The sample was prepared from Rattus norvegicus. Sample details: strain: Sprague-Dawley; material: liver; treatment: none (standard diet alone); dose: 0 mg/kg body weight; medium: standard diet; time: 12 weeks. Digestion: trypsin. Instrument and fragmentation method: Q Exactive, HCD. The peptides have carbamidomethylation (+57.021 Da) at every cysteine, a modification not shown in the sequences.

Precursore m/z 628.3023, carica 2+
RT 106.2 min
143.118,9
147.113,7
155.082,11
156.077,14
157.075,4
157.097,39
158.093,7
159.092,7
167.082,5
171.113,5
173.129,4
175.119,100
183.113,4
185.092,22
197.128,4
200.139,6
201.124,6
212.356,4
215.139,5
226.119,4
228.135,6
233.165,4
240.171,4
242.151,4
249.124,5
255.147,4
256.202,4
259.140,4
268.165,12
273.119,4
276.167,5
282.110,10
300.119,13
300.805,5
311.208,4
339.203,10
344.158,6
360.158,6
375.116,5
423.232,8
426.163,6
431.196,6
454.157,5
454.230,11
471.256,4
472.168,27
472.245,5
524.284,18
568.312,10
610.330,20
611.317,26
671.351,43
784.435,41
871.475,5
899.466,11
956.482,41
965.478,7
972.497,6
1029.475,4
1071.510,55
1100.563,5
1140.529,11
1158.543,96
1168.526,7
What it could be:
1. PSDGDIFTFTR, probability 99%
PTMs: none; Elemental formula: C56H82N14O19; Theoretical neutral mass: 1254.5881 Da; Precursor mass error: +1.6 ppm; Bonds covered: 10 of 10; From protein: Aldehyde dehydrogenase 1A1 (Aldh1a1, P51647); Residues: 146-156; Observed mass: 1254.590 Da; Order taken from the database: none
Peak annotations:
m/z 157.097: a2
m/z 158.093: y1-NH3
m/z 167.082: b2-H2O
m/z 175.119: y1
m/z 185.092: b2
m/z 249.124: internal FT
m/z 259.140: y2-NH3
m/z 276.167: y2
m/z 282.110: b3-H2O
m/z 300.119: b3
m/z 375.116: internal SDGD
m/z 423.232: y3
m/z 454.157: b5-H2O
m/z 472.168: b5
m/z 524.284: y4
m/z 671.351: y5
m/z 784.435: y6
m/z 899.466: y7
m/z 956.482: y8
m/z 1071.510: y9
m/z 1140.529: y10-H2O
m/z 1158.543: y10